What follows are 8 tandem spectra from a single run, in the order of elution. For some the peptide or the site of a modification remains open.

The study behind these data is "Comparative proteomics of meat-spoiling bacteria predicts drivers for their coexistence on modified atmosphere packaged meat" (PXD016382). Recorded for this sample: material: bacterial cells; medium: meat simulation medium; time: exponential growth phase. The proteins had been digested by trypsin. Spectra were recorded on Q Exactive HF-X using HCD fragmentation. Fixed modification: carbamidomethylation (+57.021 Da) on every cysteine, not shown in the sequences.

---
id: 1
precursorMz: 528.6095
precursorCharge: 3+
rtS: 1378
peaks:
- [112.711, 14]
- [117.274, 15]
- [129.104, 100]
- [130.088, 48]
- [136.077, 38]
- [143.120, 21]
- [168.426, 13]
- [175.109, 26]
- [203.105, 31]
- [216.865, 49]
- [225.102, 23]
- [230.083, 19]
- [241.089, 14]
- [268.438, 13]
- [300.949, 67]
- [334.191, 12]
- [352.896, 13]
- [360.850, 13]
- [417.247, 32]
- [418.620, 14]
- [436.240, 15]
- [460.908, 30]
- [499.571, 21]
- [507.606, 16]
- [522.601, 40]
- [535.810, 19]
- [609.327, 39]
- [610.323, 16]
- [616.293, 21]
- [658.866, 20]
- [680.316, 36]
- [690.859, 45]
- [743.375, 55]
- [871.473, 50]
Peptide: TTYM[+15.9949]AKPNEVERK as its M+1 isotope, 90%
Modifications: oxidation on M4; Formula: C67H111N19O23S; Precursor neutral mass: 1582.807 Da (M+1 peak)
Assignments:
* 129.104 = y1-H2O
* 130.088 = y1-NH3
* 136.077 = imm. Y
* 175.109 = a2
* 203.105 = b2
* 436.240 = y7^2
* 460.908 = y11^3
* 522.601 = prec-NH3^3
* 535.810 = y9^2
* 609.327 = y10^2
* 690.859 = y11^2
* 871.473 = y7

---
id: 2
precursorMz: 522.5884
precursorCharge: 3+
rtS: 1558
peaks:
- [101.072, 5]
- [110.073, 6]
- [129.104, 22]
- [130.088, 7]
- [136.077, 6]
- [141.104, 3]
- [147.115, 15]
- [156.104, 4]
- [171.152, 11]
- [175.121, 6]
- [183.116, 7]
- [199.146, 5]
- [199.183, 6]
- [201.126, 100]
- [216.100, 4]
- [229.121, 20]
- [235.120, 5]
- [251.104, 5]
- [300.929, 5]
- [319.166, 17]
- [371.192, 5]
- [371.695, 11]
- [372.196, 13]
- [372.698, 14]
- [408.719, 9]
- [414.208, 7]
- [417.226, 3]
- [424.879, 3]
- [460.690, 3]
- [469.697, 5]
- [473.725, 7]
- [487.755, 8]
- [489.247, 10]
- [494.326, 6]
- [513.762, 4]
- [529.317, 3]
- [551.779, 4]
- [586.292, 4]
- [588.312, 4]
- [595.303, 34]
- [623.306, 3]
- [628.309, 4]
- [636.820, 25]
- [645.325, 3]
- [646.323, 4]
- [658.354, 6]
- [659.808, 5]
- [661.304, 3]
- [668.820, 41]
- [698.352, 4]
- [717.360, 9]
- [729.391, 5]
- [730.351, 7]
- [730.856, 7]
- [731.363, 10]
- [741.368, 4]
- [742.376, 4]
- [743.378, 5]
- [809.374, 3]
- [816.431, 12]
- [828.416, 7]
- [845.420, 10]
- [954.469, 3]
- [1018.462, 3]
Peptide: DIM[+15.9949]SQSRPVTDGDK as its M+1 isotope, 99%
Modifications: oxidation on M3; Formula: C62H105N19O26S; Precursor neutral mass: 1564.743 Da (M+1 peak)
Assignments:
* 101.072 = imm. Q
* 129.104 = y1-H2O
* 130.088 = y1-NH3
* 147.115 = y1
* 201.126 = a2
* 216.100 = internal SQ
* 229.121 = b2
* 319.166 = y3
* 487.755 = y9^2
* 586.292 = y11-H2O^2
* 595.303 = y11^2
* 636.820 = y12-CH4SO^2
* 668.820 = y12^2
* 731.363 = y7

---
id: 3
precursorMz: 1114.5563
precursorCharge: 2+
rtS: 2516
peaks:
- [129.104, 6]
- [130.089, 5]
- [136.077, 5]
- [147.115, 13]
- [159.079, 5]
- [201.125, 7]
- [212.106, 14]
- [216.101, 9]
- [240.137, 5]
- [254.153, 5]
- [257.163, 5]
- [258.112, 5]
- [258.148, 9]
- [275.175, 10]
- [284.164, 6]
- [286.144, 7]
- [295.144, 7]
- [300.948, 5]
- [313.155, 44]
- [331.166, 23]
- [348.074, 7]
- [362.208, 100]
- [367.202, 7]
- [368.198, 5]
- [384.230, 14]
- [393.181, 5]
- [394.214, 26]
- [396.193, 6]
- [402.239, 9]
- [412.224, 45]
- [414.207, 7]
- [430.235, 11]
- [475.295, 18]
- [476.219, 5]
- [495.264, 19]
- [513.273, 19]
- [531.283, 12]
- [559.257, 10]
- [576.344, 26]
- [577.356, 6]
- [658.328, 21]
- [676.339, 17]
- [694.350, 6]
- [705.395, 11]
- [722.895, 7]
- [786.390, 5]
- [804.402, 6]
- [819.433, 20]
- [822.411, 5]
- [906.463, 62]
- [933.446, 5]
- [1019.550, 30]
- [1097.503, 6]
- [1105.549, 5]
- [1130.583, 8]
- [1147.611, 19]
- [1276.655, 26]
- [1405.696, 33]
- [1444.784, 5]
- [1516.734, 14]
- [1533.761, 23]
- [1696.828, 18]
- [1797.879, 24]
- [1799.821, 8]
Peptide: GTATVTYQEEQLSNETISQK as its M+1 isotope, 99%
Modifications: none; Formula: C93H151N25O38; Precursor neutral mass: 2227.098 Da (M+1 peak)
Assignments:
* 129.104 = y1-H2O
* 130.089 = y1-NH3
* 136.077 = imm. Y
* 147.115 = y1
* 159.079 = b2
* 201.125 = internal TV
* 212.106 = b3-H2O
* 216.101 = internal SQ
* 257.163 = y2-H2O
* 258.112 = internal QE
* 258.148 = y2-NH3
* 275.175 = y2
* 313.155 = b4-H2O
* 331.166 = b4
* 362.208 = y3
* 393.181 = internal TYQ
* 402.239 = a5
* 412.224 = b5-H2O
* 430.235 = b5
* 475.295 = y4
* 513.273 = b6-H2O
* 531.283 = b6
* 576.344 = y5
* 676.339 = b7-H2O
* 694.350 = b7
* 804.402 = b8-H2O
* 819.433 = y7
* 822.411 = b8
* 906.463 = y8
* 933.446 = b9-H2O
* 1019.550 = y9
* 1105.549 = prec-NH3^2
* 1130.583 = y10-NH3
* 1147.611 = y10
* 1276.655 = y11
* 1405.696 = y12
* 1516.734 = y13-NH3
* 1533.761 = y13
* 1696.828 = y14
* 1797.879 = y15

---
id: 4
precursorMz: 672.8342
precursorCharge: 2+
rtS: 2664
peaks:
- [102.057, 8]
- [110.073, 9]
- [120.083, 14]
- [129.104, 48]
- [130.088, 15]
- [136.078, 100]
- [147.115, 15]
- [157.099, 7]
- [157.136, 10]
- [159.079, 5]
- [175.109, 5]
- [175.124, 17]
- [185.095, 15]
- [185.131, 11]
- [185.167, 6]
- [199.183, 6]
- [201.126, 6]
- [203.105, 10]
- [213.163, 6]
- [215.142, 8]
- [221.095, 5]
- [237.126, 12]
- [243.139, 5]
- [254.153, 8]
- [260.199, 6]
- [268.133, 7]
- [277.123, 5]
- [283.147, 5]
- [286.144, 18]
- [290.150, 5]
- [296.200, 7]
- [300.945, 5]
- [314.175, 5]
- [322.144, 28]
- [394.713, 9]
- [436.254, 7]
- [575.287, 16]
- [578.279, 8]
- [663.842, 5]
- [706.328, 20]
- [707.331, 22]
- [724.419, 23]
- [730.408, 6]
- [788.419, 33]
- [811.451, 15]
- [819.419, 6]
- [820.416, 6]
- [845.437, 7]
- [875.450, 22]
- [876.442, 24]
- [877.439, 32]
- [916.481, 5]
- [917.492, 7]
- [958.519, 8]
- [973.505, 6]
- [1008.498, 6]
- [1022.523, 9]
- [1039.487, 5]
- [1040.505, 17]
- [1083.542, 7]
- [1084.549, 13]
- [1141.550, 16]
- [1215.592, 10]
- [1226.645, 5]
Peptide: TGYFSPLGQM[+15.9949]AR as its M+1 isotope, 80%
Precursor neutral mass: 1343.654 Da (M+1 peak)
Assignments:
* 120.083 = imm. F
* 136.078 = imm. Y
* 159.079 = b2
* 175.124 = y1
* 322.144 = b3
* 394.713 = y7^2
* 578.279 = y5
* 724.419 = y7-CH4SO
* 788.419 = y7
* 811.451 = y8-CH4SO
* 875.450 = y8
* 958.519 = y9-CH4SO
* 1022.523 = y9

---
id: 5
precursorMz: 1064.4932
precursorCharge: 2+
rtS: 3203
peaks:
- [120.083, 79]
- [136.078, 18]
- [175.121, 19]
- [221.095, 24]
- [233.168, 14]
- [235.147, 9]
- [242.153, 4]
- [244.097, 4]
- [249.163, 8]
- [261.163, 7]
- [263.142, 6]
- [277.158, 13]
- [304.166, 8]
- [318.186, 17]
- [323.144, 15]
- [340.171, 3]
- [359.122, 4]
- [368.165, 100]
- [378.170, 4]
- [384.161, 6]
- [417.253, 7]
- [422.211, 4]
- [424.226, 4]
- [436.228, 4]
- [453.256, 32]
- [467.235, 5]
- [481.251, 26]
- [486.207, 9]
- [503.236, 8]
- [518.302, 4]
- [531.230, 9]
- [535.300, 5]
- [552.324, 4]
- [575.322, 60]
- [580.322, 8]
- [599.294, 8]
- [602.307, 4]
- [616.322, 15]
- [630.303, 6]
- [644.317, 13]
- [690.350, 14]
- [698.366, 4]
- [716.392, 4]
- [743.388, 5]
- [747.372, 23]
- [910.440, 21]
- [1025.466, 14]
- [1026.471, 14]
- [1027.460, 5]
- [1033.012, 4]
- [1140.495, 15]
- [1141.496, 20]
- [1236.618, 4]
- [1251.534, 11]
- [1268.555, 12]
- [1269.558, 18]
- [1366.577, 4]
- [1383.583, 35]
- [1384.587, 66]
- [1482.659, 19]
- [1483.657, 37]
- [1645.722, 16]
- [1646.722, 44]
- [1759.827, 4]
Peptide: YGFIYVDQDDYGN[+0.9840]GTLER as its M+2 isotope, 90%
Modifications: deamidation on N13; Formula: C95H132N22O34; Precursor neutral mass: 2126.972 Da (M+2 peak)
Assignments:
* 120.083 = imm. F
* 136.078 = imm. Y
* 175.121 = y1
* 221.095 = b2
* 233.168 = internal FI-CO
* 235.147 = internal YV-CO
* 244.097 = internal DQ
* 249.163 = internal IY-CO
* 261.163 = internal FI
* 263.142 = internal YV
* 277.158 = internal IY
* 304.166 = y2
* 318.186 = internal GFI
* 340.171 = a3
* 359.122 = internal DQD
* 368.165 = b3
* 378.170 = internal YVD
* 417.253 = y3
* 424.226 = internal FIY
* 453.256 = a4
* 481.251 = b4
* 518.302 = y4
* 575.322 = y5
* 616.322 = a5
* 644.317 = b5
* 690.350 = y6
* 743.388 = b6
* 747.372 = y7
* 910.440 = y8
* 1025.466 = y9
* 1026.471 = y9 isotope
* 1140.495 = y10
* 1141.496 = y10 isotope
* 1251.534 = y11-NH3
* 1268.555 = y11
* 1269.558 = y11 isotope
* 1383.583 = y12
* 1384.587 = y12 isotope
* 1482.659 = y13
* 1483.657 = y13 isotope
* 1645.722 = y14
* 1646.722 = y14 isotope

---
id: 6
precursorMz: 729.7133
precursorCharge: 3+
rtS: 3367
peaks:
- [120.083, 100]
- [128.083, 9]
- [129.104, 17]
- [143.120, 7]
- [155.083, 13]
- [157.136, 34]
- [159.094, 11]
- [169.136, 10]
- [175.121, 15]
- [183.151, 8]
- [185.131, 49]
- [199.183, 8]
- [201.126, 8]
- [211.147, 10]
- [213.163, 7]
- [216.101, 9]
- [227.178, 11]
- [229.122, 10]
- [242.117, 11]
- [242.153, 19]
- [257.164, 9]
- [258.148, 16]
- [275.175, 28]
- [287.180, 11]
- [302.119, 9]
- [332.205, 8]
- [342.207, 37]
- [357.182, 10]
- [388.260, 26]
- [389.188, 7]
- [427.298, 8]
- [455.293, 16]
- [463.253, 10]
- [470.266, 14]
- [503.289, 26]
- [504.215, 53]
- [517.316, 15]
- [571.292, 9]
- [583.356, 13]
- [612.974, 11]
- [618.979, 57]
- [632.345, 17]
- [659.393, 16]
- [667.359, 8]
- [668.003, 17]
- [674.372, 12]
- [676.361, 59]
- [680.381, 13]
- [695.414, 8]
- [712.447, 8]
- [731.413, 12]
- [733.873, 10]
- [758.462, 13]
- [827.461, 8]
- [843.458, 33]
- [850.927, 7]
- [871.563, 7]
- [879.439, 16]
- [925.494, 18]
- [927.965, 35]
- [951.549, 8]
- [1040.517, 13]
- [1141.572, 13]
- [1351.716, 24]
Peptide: ALFPGSFDPLTNGHVDTIER as its M+1 isotope, 90%
Modifications: none; Formula: C98H148N26O31; Precursor neutral mass: 2186.118 Da (M+1 peak)
Assignments:
* 120.083 = imm. F
* 157.136 = a2
* 175.121 = y1
* 185.131 = b2
* 242.117 = internal PGS
* 332.205 = b3
* 389.188 = internal FPGS
* 504.215 = internal PGSFD
* 571.292 = y10^2
* 618.979 = y17^3
* 667.359 = y12-H2O^2
* 668.003 = y18^3
* 676.361 = y12^2
* 733.873 = y13^2
* 850.927 = y15^2
* 879.439 = y16^2
* 927.965 = y17^2
* 1040.517 = y9
* 1141.572 = y10
* 1351.716 = y12

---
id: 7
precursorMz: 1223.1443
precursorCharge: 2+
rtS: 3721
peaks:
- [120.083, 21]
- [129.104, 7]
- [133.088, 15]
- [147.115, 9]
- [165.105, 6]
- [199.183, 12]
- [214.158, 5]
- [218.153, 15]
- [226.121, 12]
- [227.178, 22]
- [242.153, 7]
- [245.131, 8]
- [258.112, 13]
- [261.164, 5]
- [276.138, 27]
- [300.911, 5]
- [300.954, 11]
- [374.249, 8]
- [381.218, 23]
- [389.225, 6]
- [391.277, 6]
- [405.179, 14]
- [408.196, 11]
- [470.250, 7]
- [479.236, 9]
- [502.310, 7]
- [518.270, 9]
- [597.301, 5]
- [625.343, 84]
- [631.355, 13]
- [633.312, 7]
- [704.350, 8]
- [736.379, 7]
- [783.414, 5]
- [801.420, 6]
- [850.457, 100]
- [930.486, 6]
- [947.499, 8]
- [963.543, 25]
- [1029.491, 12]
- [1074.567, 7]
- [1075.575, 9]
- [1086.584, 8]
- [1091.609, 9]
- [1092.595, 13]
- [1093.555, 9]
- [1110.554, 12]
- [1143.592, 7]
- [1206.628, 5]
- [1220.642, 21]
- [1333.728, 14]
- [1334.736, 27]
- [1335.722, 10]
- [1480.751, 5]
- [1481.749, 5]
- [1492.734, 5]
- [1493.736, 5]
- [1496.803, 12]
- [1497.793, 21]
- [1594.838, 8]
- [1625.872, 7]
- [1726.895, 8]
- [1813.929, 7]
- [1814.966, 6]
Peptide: LLFQESTQ[+0.9840]YLEQLPQPFYAK as its M+1 isotope, 45%; alternatively LLFQESTQYLEQLPQPFYAK as its M+2 isotope, 30%; alternatively LLFQESTQYLEQ[+0.9840]LPQPFYAK as its M+1 isotope, 15%
The extra dalton could be deamidation or an isotope peak.
Precursor neutral mass: 2444.274 Da (M+1 peak)
Assignments (top candidate):
* 120.083 = imm. F
* 129.104 = y1-H2O
* 147.115 = y1
* 199.183 = a2
* 214.158 = internal QL-CO
* 218.153 = y2
* 226.121 = internal PQ
* 227.178 = b2
* 242.153 = internal QL
* 245.131 = internal PF
* 258.112 = internal QE
* 261.164 = internal LF
* 276.138 = internal FQ
* 374.249 = b3
* 381.218 = y3
* 389.225 = internal LFQ
* 405.179 = internal FQE
* 408.196 = internal PFY
* 470.250 = internal PQPF
* 479.236 = internal PFYA
* 502.310 = b4
* 518.270 = internal LFQE
* 625.343 = y5
* 631.355 = b5
* 633.312 = internal PQPFY
* 704.350 = internal PQPFYA
* 736.379 = y6-NH3
* 801.420 = b7-H2O
* 850.457 = y7
* 963.543 = y8
* 1074.567 = y9-NH3
* 1075.575 = y9-NH3 isotope
* 1091.609 = y9
* 1206.628 = b10-H2O
* 1220.642 = y10
* 1333.728 = y11
* 1334.736 = y11 isotope
* 1481.749 = b12
* 1496.803 = y12
* 1594.838 = b13
* 1726.895 = y14
* 1813.929 = y15

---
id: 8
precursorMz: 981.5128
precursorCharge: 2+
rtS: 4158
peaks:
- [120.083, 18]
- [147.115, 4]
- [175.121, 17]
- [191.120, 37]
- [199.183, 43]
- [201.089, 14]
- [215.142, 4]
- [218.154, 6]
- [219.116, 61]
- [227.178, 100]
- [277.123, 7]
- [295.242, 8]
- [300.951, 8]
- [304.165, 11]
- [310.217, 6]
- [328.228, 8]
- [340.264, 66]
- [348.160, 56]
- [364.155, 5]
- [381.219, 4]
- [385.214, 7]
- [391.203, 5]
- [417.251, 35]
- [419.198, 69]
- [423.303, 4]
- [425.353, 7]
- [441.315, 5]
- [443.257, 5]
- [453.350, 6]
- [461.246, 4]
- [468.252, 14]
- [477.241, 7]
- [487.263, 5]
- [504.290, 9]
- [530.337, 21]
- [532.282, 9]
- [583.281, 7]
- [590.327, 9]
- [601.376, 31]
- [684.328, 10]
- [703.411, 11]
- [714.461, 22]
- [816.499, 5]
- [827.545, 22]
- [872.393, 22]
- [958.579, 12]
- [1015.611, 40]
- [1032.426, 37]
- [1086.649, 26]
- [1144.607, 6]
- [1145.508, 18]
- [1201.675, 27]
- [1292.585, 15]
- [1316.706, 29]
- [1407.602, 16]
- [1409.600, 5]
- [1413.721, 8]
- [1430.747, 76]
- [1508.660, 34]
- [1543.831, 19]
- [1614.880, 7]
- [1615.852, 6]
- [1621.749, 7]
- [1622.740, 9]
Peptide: LLLITDFICGMTDSYAK as its M+1 isotope, 99%
Modifications: only the fixed ones; Formula: C88H141N19O27S2; Precursor neutral mass: 1961.011 Da (M+1 peak)
Assignments:
* 120.083 = imm. F
* 147.115 = y1
* 199.183 = a2
* 218.154 = y2
* 227.178 = b2
* 310.217 = internal LIT-H2O
* 328.228 = internal LIT
* 340.264 = b3
* 364.155 = internal TDF
* 381.219 = y3
* 425.353 = a4
* 441.315 = internal LLIT
* 443.257 = internal LITD
* 453.350 = b4
* 468.252 = y4
* 477.241 = internal ITDF
* 583.281 = y5
* 684.328 = y6
* 816.499 = b7
* 872.393 = y8
* 1032.426 = y9
* 1145.508 = y10
* 1292.585 = y11
* 1407.602 = y12
* 1508.660 = y13
* 1621.749 = y14
* 1622.740 = y14 isotope